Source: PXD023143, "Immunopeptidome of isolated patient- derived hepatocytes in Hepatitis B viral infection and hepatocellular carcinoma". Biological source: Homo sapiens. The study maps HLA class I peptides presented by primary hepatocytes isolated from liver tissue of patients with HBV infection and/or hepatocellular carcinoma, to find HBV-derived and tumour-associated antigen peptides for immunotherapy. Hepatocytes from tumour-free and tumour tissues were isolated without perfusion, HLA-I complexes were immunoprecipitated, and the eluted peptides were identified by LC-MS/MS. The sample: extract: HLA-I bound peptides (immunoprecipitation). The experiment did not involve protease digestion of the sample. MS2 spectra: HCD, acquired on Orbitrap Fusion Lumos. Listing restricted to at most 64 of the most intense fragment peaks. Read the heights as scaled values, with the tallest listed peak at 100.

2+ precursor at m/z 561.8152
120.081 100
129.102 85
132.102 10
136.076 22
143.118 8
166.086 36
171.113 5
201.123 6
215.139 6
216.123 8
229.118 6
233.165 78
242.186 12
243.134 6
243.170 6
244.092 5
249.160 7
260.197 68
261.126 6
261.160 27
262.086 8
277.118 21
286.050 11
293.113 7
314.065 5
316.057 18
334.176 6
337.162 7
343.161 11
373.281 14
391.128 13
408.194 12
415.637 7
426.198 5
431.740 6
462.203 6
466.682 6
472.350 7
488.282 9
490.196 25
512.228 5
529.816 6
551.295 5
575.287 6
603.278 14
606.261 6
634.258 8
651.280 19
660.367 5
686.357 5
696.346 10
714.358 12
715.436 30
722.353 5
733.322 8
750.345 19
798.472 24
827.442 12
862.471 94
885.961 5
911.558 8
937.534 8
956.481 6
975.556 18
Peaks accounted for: 120.08 [imm. F], 862.47 [y7], 233.17 [a2], 260.20 [y2], 715.44 [y6], 261.16 [b2], 490.20 [M(+15.99)NEV internal], 798.47 [y7-CH4SO], 651.28 [b5], 750.35 [b6], 975.56 [y8], 373.28 [y3], 391.13 [M(+15.99)NE internal], 408.19 [b3], 242.19 [y2-H2O], 343.16 [NEV internal], 132.10 [y1], 488.28 [y8 2+], 262.09 [M(+15.99)N internal], 634.26 [b5-NH3], 733.32 [b6-NH3], 911.56 [y8-CH4SO], 472.35 [y4], 243.17 [y2-NH3], 431.74 [y7 2+], 201.12 [EV-CO internal], 261.13 [LM(+15.99) internal], 529.82 [p-CH4SO 2+], 229.12 [EV internal], 244.09 [NE internal], 722.35 [a6]
Candidate peptides:
1) FLM(+15.99)NEVIKL (prob. 99%)
Molecular formula: C52H87N11O14S
Matched intensity: 64%
Backbone bonds with an ion: 7 of 8
Taxon: Homo sapiens
Stretches of unproven order: N4-E5